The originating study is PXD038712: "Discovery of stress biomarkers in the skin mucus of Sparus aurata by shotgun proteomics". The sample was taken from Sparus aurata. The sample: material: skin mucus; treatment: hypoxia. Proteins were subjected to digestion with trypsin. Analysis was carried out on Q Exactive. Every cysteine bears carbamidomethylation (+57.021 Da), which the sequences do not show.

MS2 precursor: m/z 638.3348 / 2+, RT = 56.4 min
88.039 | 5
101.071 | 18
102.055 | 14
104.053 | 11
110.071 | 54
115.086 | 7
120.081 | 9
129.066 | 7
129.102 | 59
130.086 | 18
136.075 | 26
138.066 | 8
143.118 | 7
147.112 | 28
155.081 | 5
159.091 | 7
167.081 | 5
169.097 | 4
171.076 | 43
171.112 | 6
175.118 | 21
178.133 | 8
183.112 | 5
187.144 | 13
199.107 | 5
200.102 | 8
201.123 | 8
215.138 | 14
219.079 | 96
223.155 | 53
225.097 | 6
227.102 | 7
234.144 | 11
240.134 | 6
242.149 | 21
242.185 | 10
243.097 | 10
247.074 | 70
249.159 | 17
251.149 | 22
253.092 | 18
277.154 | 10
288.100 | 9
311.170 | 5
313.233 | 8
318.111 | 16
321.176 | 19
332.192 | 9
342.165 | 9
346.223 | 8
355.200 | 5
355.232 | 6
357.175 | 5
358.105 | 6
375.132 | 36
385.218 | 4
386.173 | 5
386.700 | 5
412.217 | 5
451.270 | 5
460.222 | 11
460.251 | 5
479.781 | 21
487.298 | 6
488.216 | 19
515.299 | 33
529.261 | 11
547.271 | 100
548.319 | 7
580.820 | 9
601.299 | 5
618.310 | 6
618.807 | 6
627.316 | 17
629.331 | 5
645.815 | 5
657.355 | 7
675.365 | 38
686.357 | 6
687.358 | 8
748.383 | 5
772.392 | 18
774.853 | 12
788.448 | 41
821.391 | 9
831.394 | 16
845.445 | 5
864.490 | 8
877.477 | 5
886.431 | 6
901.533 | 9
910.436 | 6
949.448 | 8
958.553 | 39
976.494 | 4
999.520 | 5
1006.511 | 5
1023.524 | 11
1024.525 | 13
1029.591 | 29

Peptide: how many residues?
A total of 12 residues.

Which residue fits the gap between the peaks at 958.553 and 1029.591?
A residue mass of 71.037, that of alanine (A), matches the observed gap of 71.038.

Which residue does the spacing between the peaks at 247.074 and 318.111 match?
The gap equals 71.037 and corresponds to alanine (A), which has a residue mass of 71.037.

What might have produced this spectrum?
* DMAGLLKPESSK (99%)

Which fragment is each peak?
88.039 = a1+ | 101.071 = int(AG-CO) | 102.055 = immonium E | 104.053 = immonium M | 129.066 = int(AG) | 129.102 = y1-H2O+ | 130.086 = y1-NH3+ | 143.118 = int(GL-CO) | 147.112 = y1+ | 171.112 = int(GL) | 199.107 = int(PE-CO) | 219.079 = a2+ | 227.102 = int(PE) | 234.144 = y2+ | 242.149 = int(AGL) | 242.185 = int(LK) | 247.074 = b2+ | 318.111 = b3+ | 321.176 = y3+ | 355.232 = int(AGLL) | 375.132 = b4+ | 451.270 = y8++ | 460.222 = a5+ | 479.781 = y9++ | 488.216 = b5+ | 515.299 = y10++ | 529.261 = y5-H2O+ | 547.271 = y5+ | 580.820 = y11++ | 601.299 = b6+ | 629.331 = precursor-H2O++ | 657.355 = y6-H2O+ | 675.365 = y6+ | 788.448 = y7+ | 901.533 = y8+ | 958.553 = y9+ | 1029.591 = y10+

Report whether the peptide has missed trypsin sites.
Zero missed sites.